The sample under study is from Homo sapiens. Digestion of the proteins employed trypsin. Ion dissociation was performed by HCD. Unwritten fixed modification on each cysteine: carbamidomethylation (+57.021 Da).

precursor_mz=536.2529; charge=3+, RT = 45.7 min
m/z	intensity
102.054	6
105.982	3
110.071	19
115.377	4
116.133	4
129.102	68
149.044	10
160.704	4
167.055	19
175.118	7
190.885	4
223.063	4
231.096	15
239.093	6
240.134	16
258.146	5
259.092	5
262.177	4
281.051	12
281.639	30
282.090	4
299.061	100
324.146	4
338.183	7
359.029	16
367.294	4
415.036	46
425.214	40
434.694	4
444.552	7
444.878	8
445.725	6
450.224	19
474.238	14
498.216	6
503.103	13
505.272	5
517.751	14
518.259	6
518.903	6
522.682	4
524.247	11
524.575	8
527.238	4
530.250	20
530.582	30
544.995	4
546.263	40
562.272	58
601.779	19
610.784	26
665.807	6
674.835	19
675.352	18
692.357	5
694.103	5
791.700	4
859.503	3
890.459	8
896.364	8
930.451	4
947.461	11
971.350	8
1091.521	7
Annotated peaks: 102.054 a1, 110.071 imm H, 175.118 y1, 231.096 a2, 240.134 int(EK-18), 258.146 int(EK), 259.092 b2, 281.639 y4^2, 338.183 y2, 425.214 y3, 445.725 y8^2, 450.224 y13^3, 474.238 y9^2, 498.216 b4-18, 517.751 y10^2, 530.250 precursor-18^3, 530.582 precursor-17^3, 546.263 y11^2, 562.272 y4, 601.779 y12-18^2, 610.784 y12^2, 674.835 y13^2, 675.352 y5, 930.451 y9-17, 947.461 y9, 1091.521 y11
Top hit: EEKEGSGGGTLHSYR
Confidence: 99%
PTMs: none; Molecular formula: C66H103N21O26; Calculated monoisotopic mass: 1605.7383 Da; Mass error: -0.9 ppm; Explained intensity: 51%; Cleavages seen: 11 of 14; Protein match: Signal-induced proliferation-associated protein 1 (SIPA1, Q96FS4); Protein's organism: Homo sapiens; Precursor neutral mass: 1605.737 Da